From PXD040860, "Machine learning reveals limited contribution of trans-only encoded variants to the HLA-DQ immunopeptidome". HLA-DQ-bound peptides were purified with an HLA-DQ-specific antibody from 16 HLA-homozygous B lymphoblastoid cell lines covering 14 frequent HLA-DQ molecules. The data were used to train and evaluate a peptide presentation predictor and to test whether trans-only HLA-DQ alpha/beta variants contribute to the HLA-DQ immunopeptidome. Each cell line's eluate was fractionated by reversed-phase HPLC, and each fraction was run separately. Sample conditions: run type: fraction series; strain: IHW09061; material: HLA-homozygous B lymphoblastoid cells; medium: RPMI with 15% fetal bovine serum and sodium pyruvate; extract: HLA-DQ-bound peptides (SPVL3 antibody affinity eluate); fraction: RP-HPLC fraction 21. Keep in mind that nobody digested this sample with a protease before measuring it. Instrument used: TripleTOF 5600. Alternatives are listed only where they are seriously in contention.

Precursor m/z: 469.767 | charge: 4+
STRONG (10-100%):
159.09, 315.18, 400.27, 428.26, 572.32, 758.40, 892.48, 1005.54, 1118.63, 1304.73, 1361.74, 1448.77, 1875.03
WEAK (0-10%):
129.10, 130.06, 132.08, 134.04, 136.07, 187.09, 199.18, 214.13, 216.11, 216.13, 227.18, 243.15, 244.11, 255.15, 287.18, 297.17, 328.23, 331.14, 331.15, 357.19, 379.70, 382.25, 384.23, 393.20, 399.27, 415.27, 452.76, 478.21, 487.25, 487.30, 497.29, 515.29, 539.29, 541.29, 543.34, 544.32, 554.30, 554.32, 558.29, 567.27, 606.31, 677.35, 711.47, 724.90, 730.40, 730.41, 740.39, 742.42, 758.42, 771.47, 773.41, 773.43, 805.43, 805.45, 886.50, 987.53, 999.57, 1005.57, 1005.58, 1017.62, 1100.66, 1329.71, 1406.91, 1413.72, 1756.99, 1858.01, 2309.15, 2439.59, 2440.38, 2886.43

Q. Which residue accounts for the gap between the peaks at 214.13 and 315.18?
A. Here the gap is 101.05, a match for threonine (T) with its residue mass of 101.05.

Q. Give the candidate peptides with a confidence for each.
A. RGTLSGWILSKAKKDDT - 99%

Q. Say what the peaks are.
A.
478.21 → y4
606.31 → y5
677.35 → y6
805.43 → y7
892.48 → y8
1005.57 → y9
1118.63 → y10
1304.73 → y11
1361.74 → y12
1448.77 → y13
724.90 → y13^2+
214.13 → b2
315.18 → b3
428.26 → b4
515.29 → b5
572.32 → b6
758.40 → b7
379.70 → b7^2+
1756.99 → b16
987.53 → y9-H2O
1100.66 → y10-H2O
297.17 → b3-H2O
497.29 → b5-H2O
554.30 → b6-H2O
740.39 → b7-H2O
287.18 → a3
400.27 → a4
487.30 → a5
544.32 → a6
730.40 → a7
199.18 → int. IL-CO
216.11 → int. GW-CO
216.13 → int. SK
227.18 → int. IL
244.11 → int. GW
328.23 → int. KAK
331.14 → int. SGW
357.19 → int. GWI
415.27 → int. SKAK
487.25 → int. KKDD
159.09 → imm W

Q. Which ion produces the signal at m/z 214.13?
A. m/z 214.13 is identified as b2, representing the first 2 residues (RG), charge 1+.

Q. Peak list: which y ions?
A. y4, y5, y6, y7, y8, y9, y10, y11, y12 and y13.

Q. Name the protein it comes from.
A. Calnexin (CANX, P27824), residues 77 to 93.

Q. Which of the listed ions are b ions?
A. b2, b3, b4, b5, b6, b7 and b16.